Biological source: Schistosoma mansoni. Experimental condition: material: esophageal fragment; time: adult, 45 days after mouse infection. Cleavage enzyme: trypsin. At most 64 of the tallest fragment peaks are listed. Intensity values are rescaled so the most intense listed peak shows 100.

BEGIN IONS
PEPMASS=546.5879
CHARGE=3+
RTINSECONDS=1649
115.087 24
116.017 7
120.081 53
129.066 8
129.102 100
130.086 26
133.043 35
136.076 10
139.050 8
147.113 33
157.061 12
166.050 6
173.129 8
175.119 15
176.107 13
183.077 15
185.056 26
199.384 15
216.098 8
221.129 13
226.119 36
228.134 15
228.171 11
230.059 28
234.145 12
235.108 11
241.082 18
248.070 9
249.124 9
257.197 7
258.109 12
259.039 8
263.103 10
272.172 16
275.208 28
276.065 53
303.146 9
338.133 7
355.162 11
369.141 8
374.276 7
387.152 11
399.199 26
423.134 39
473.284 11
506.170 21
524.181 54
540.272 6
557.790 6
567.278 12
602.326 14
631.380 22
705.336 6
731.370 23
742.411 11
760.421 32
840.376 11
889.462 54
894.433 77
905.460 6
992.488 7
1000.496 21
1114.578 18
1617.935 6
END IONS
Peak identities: imm(F) (120.081); y1-H2O (129.102); y1-NH3 (130.086); a1 (133.043); y1 (147.113); internal-FT-CO (221.129); internal-PQ (226.119); internal-QV (228.134); internal-VK (228.171); internal-DF-CO (235.108); a2 (248.070); internal-FT (249.124); y2-H2O (257.197); internal-QE (258.109); internal-DF (263.103); y2 (275.208); b2 (276.065); internal-PQE (355.162); internal-QEE-H2O (369.141); y3 (374.276); internal-QEE (387.152); b3 (423.134); b4-H2O (506.170); b4 (524.181); y9²⁺ (557.790); y5 (631.380); y6-H2O (742.411); y6 (760.421); y7 (889.462); y8-NH3 (1000.496); y9 (1114.578)
Candidates: {"C[Carbamidomethyl]DFTPQEEEQVKK": "very high, 99%"}
Mods: carbamidomethylation on C1
Precursor mass error: +1.0 ppm
Intensity explained: 62%
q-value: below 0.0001
Source protein: S-phase kinase-associated protein 1 (G4VGF4)
Residues: 143-155
Species: Schistosoma mansoni
Precursor neutral mass: 1636.742 Da
Residues the ladder does not order: C1-D2, P5-Q6, E9-Q10